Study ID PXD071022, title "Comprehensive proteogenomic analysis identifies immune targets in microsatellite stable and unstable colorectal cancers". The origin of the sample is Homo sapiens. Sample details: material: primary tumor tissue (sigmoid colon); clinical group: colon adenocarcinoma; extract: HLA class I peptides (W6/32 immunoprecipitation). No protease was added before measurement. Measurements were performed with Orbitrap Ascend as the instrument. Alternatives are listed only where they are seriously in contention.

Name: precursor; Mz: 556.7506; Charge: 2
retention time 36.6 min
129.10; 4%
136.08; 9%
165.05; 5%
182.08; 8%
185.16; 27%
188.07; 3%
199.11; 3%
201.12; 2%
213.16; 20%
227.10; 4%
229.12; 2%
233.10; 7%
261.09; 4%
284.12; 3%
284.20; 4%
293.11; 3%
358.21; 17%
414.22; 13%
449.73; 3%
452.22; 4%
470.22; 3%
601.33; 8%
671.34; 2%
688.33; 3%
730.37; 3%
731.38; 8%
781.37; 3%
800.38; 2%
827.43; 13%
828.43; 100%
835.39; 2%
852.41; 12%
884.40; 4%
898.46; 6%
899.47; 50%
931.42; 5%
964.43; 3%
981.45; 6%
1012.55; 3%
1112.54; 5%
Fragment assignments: 182.08 is y1, 781.37 is y6, 852.41 is y7, 981.45 is y8, 261.09 is b2, 688.33 is b6, 931.42 is b8, 293.11 is y2-H2O, 835.39 is y7-NH3, 964.43 is y8-NH3, 233.10 is a2, 136.08 is imm. Y
Possible identities:
- MEAKVENEY - very high
Mods: none
Precursor error: +1.0 ppm
Intensity explained: 17%
Protein's organism: Homo sapiens
Observed mass: 1111.487 Da
Order not fixed by the main ion series: K4-E6, N7-E8
Probable co-eluting peptide: VLAPEGSVPNK (2+, m/z 555.81): 213.16 is b2, 284.20 is b3, 358.21 is y3, 601.33 is y6, 730.37 is y7, 827.43 is y8, 898.46 is y9